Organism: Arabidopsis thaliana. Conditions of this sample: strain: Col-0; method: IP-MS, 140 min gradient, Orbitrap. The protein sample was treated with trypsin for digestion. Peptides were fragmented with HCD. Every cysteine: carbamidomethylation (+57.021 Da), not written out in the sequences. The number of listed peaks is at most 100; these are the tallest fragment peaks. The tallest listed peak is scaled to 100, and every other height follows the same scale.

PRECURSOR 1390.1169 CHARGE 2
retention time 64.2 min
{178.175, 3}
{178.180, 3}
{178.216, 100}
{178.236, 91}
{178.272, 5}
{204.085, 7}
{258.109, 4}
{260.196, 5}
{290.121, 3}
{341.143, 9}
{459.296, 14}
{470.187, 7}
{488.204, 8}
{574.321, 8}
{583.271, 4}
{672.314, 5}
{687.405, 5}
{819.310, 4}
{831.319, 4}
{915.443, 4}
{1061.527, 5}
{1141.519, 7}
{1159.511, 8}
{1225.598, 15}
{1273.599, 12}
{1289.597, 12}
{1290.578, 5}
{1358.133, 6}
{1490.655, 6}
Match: ETQELAKDEDMAEPDNM[Oxidation]EIDAQIK - more likely than not; ETQELAKDEDM[Oxidation]AEPDNMEIDAQIK - less likely
Too few site-determining ions to place the modification firmly.
Peak assignments for the first candidate: 459.296 is y4 | 1289.597 is y11 | 341.143 is b3-18 | 574.321 is y5 | 1159.511 is b10 | 488.204 is b4 | 1141.519 is b10-18 | 470.187 is b4-18 | 1490.655 is b13 | 672.314 is b6 | 260.196 is y2 | 687.405 is y6 | 583.271 is b5-18 | 915.443 is b8